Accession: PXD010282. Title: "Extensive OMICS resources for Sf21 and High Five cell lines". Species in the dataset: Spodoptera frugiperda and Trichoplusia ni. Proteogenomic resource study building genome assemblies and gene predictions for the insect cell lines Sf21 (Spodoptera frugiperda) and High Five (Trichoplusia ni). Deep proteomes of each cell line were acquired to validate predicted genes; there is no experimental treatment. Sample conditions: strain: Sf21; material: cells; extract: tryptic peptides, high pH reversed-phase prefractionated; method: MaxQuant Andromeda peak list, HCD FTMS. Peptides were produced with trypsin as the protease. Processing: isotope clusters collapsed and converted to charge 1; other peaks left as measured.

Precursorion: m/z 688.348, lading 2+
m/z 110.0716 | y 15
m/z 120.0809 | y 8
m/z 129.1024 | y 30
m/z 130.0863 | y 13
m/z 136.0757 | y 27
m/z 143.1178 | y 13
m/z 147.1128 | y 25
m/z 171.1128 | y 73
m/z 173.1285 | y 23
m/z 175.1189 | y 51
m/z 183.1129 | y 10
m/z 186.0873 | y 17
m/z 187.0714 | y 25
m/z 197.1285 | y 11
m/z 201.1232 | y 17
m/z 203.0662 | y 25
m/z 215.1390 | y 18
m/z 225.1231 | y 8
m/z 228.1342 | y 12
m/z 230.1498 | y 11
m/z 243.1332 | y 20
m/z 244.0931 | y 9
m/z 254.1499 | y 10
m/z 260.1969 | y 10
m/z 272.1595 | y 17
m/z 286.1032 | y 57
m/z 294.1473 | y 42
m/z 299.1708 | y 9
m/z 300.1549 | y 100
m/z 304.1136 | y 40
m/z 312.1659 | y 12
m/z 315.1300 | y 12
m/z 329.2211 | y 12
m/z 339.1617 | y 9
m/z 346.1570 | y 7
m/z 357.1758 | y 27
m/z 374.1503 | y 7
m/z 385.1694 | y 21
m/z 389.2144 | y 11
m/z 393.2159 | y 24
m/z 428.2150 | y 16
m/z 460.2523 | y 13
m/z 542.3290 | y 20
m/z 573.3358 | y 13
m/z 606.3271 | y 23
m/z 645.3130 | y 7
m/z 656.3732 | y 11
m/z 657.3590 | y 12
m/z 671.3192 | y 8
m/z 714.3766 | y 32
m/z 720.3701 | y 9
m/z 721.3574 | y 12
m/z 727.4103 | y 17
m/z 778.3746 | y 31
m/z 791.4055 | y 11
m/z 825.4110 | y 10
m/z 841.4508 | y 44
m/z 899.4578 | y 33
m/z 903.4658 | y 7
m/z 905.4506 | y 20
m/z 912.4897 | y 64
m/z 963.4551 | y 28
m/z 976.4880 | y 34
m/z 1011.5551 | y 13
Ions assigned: y1-H2O = 129.1024 | y1-NH3 = 130.0863 | a2 = 143.1178 | y1 = 147.1128 | b2 = 171.1128 | y2-CH4SO = 230.1498 | a3 = 272.1595 | y2 = 294.1473 | LGQ internal = 299.1708 | b3 = 300.1549 | GELG internal = 357.1758 | y3 = 393.2159 | ELGQ internal = 428.2150 | y6-CH4SO = 542.3290 | y6 = 606.3271 | y7-CH4SO = 657.3590 | y8-CH4SO = 714.3766 | y7 = 721.3574 | y8 = 778.3746 | y10-CH4SO = 899.4578 | y10 = 963.4551
Rank 1: LGELGQGN(deam)GGVVM(ox)K
Confidence: 0.95
Theoretical neutral mass: 1374.6813 Da | Matched intensity: 43% | Bonds covered: 9 of 13